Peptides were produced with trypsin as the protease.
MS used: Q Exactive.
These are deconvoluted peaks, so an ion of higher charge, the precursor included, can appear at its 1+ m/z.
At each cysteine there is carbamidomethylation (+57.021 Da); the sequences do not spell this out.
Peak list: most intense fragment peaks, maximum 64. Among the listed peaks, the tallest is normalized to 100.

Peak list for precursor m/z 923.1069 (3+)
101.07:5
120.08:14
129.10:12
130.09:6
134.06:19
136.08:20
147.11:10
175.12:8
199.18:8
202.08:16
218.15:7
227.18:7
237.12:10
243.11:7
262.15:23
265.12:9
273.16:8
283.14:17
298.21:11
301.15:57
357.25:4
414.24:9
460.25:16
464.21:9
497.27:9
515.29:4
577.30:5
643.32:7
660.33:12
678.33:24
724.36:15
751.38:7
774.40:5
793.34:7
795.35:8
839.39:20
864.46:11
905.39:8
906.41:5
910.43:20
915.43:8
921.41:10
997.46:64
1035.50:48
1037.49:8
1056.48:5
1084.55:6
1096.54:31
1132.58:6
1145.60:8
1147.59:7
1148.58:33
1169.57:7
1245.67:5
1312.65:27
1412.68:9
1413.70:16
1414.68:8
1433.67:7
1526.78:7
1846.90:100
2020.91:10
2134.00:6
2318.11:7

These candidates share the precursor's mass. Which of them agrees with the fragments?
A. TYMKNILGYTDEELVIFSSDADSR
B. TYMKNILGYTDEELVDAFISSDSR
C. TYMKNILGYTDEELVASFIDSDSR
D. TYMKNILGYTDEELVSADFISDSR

The answer is D, TYMKNILGYTDEELVSADFISDSR.

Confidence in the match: very strong
What each peak is: 997.46 y9; 1096.54 y10; 262.15 y2; 910.43 y8; 136.08 immonium Y; 839.39 y7; 724.36 y6; 120.08 immonium F; 864.46 b7; 237.12 a2; 265.12 b2; 464.21 y4; 175.12 y1; 751.38 b6; 1084.55 b9; 577.30 y5